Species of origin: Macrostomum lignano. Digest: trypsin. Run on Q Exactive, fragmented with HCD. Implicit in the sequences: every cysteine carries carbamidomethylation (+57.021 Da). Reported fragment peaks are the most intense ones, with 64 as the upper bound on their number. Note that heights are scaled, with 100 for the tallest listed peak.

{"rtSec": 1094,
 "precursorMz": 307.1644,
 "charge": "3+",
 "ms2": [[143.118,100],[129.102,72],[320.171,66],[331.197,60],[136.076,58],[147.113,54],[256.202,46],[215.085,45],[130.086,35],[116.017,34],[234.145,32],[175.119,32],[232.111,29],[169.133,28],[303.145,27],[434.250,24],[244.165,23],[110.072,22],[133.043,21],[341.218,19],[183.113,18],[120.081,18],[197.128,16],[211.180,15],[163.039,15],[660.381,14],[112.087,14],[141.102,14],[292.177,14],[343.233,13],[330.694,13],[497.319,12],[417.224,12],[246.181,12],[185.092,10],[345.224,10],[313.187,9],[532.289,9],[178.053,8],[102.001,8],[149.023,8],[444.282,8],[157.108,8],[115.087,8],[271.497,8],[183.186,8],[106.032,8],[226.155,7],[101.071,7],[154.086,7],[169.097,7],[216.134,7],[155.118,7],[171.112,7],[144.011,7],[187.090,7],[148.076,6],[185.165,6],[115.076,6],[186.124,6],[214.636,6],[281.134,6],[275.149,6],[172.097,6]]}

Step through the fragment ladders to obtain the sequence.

From precursor m/z 307.1644 and charge 3+, the neutral mass comes to 918.471 Da.

Stepping through the y ions from the C-terminus, beginning from water plus a proton (19.018):
y1 147.113: +128.095 = K
y2 244.165: +97.052 = P
y3 341.218: +97.053 = P
y4 497.319: +156.101 = R
y5 660.381: +163.062 = Y
Delta mass, final y ion to intact peptide (MH+): 259.10 = possibly C(+57.02) + V, or M + Q

Partial sequence: [259.10 Da]YRPPK.

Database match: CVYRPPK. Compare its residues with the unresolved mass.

Gap 259.10 -> C[+57.0215]V (259.099)
Peptide mass: 918.475 Da (calculated).

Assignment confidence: 0.99
Assignments: 112.09 [imm R-NH3]; 129.10 [y1-H2O]; 130.09 [y1-NH3]; 133.04 [a1]; 136.08 [imm Y]; 147.11 [y1]; 171.11 [y3²⁺]; 226.16 [y2-H2O]; 232.11 [a2]; 244.17 [y2]; 281.13 [b4-H2O²⁺]; 330.69 [y5²⁺]; 341.22 [y3]; 417.22 [YRP internal]; 497.32 [y4]; 660.38 [y5]